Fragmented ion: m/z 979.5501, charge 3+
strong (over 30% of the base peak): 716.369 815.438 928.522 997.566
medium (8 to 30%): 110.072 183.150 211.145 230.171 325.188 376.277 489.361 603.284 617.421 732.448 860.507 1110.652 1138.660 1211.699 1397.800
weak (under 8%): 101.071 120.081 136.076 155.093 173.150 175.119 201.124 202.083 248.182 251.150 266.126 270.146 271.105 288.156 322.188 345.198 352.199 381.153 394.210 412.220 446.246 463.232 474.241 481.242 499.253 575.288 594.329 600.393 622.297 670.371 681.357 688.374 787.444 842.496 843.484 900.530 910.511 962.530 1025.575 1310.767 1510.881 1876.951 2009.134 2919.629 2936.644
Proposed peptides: {"[TMT6plex]-DEELVLPINSSLSVTLHQDQLK[TMT6plex]": 0.99}
Theoretical neutral mass: 2935.6272 Da
Precursor error: +0.4 ppm
Share of listed intensity explained: 91%
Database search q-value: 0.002
From protein: Diphosphomevalonate decarboxylase (MVD, P53602)
Organism: Homo sapiens
Neutral mass: 2935.628 Da
Peak annotations:
- 376.28: y(1)
- 489.36: y(2)
- 617.42: y(3)
- 732.45: y(4)
- 860.51: y(5)
- 997.57: y(6)
- 1110.65: y(7)
- 1211.70: y(8)
- 1310.77: y(9)
- 1397.80: y(10)
- 1510.88: y(11)
- 2009.13: y(16)
- 345.20: b(1)
- 474.24: b(2)
- 603.28: b(3)
- 716.37: b(4)
- 815.44: b(5)
- 928.52: b(6)
- 1025.58: b(7)
- 1138.66: b(8)
- 600.39: y(3)-NH3
- 842.50: y(5)-H2O
- 843.48: y(5)-NH3
- 910.51: b(6)-H2O
- 446.25: a(2)
- 575.29: a(3)
- 688.37: a(4)
- 787.44: a(5)
- 900.53: a(6)
- 2936.64: precursor
- 183.15: internal-LP-CO
- 201.12: internal-SL
- 202.08: internal-NS
- 211.15: internal-LP
- 251.15: internal-LH
- 266.13: internal-HQ
- 270.15: internal-SSL-H2O
- 288.16: internal-SSL
- 325.19: internal-PIN
- 352.20: internal-TLH
- 381.15: internal-HQD
- 412.22: internal-PINS
- 499.25: internal-PINSS
- 101.07: Q immonium
- 110.07: H immonium
- 230.17: tag ion

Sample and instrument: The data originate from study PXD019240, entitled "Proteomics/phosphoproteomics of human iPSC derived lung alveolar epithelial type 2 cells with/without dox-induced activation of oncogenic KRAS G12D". The sample was taken from Homo sapiens. Conditions of this sample: strain: iPSC line with NKX2-1 GFP and SFTPC tdTomato reporters; material: iPSC-derived alveolar epithelial type 2 cells; genotype: doxycycline-inducible KRAS G12D in AAVS1; extract: whole proteome; tmt mix: doxycycline vs vehicle. Digestion was done with trypsin. Acquisition was done on Q Exactive HF-X. The software merged each recognised isotope cluster into one peak at charge 1.